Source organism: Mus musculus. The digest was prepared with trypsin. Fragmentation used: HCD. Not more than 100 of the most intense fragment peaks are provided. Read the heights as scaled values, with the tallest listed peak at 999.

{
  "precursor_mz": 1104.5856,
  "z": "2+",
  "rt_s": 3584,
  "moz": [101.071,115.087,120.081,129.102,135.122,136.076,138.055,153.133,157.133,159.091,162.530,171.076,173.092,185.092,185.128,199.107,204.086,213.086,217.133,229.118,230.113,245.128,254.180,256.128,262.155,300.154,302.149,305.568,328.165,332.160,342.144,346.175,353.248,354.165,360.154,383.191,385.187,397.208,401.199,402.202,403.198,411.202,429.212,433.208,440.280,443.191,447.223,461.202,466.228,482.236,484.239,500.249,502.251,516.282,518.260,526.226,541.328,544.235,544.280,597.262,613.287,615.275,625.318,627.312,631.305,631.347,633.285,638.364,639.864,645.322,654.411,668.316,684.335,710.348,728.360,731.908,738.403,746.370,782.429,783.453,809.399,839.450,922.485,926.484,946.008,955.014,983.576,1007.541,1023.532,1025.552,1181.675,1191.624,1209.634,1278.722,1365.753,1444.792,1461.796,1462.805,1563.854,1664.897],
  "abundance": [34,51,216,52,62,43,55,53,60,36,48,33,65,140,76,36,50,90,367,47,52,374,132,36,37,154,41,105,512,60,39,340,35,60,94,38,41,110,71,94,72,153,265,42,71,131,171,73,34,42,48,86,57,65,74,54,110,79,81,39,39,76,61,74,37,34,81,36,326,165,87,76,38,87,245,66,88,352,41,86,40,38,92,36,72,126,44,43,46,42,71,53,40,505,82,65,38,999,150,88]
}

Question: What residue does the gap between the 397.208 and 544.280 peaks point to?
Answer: The match is phenylalanine (F): gap 147.072, residue mass 147.068.

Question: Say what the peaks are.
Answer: 120.081 F immonium | 135.122 y_1-H2O | 153.133 y_1 | 157.133 a_2 | 185.092 internal-PS | 185.128 b_2 | 199.107 internal-TP | 213.086 internal-DP | 217.133 internal-PF-CO | 229.118 internal-LD | 245.128 internal-PF | 254.180 y_2 | 300.154 b_3 | 328.165 internal-PFT-H2O | 346.175 internal-PFT | 353.248 y_3 | 360.154 internal-DPF | 383.191 internal-TPSP | 397.208 b_4 | 440.280 y_4 | 447.223 internal-PFTT | 461.202 internal-DPFT | 516.282 a_5 | 541.328 y_5 | 544.280 b_5 | 625.318 internal-PPTSLE | 627.312 b_6-H2O | 631.305 internal-PFTTPS | 631.347 y_12-NH3^2 | 639.864 y_12^2 | 645.322 b_6 | 654.411 y_6 | 728.360 b_7-H2O | 731.908 y_14^2 | 746.370 b_7 | 782.429 y_15^2 | 783.453 y_7 | 946.008 y_18-H2O^2 | 955.014 y_18^2 | 983.576 y_9 | 1181.675 y_11 | 1278.722 y_12 | 1365.753 y_13 | 1444.792 y_14-H2O | 1462.805 y_14 | 1563.854 y_15 | 1664.897 y_16

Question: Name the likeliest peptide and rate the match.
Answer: ALDPFTTPSPPTSLEITSVTK(+6) 99%

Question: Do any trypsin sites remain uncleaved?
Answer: No missed sites.

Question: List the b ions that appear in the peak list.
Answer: b2, b3, b4, b5, b6 and b7.

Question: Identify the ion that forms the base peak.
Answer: For m/z 1462.805, the assignment is y_14: the last 14 residues (PSPPTSLEITSVTK), charge 1+.